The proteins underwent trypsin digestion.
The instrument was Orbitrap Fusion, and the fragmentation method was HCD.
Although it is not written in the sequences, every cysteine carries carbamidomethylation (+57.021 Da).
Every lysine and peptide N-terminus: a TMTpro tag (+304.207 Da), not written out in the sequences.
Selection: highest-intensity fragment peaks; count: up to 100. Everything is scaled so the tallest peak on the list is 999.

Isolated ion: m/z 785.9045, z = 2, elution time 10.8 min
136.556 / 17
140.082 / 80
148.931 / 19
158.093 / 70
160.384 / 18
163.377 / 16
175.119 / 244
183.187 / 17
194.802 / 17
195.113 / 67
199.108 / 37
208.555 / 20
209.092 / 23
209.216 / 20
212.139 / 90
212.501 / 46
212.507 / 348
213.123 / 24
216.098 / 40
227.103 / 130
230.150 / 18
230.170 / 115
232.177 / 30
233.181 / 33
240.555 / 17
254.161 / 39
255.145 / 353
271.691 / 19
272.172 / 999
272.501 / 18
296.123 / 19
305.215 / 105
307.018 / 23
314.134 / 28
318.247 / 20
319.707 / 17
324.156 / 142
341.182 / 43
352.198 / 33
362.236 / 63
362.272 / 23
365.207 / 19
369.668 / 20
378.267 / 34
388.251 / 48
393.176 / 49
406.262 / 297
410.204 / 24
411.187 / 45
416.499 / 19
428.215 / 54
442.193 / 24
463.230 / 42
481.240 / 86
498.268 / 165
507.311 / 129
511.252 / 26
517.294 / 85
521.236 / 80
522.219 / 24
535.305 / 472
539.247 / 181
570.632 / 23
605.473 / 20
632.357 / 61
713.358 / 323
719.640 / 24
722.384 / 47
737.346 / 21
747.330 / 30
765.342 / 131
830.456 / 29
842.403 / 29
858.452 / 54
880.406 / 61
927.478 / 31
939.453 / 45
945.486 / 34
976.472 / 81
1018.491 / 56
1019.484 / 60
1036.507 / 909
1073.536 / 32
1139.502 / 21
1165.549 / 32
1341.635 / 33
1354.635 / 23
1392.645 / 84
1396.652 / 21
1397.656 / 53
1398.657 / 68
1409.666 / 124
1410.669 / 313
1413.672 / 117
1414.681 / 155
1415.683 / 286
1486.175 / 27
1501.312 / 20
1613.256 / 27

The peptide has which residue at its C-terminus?
The residue is arginine (R).

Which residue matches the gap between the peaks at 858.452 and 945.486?
Between the peaks lies a gap of 87.034, matching serine (S), for which the residue mass is 87.032.

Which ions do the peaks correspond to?
y1 (175.119), y2 (272.172), y4 (498.268), y6 (713.358), y7 (842.403), y8 (939.453), y9 (1036.507), y10 (1165.549), b1 (406.262), b2 (535.305), b3 (632.357), b5 (858.452), b6 (945.486), b7 (1073.536), y1-17 (158.093), y2-18 (254.161), y2-17 (255.145), y4-17 (481.240), y9-18 (1018.491), y9-17 (1019.484), b2-18 (517.294), b6-18 (927.478), a1 (378.267), a2 (507.311), a5 (830.456), internal PP (195.113), internal EP-28 (199.108), internal EP-18 (209.092), internal SQ (216.098), internal EP (227.103), internal PES-18 (296.123), internal PES (314.134), internal EPP (324.156), internal PPES (411.187), internal PESQ (442.193), internal PPESQ (539.247), cleaved tag (305.215)

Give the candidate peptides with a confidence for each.
TEPPESQPEPR
Match confidence: 0.99

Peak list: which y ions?
y1, y2, y4, y6, y7, y8, y9 and y10.

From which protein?
Zinc finger protein 512 (Zfp512, A0A8I6A0X6), residues 514 to 524.

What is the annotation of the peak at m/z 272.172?
m/z 272.172 corresponds to y2, i.e. the last 2 residues (PR), charge 1+.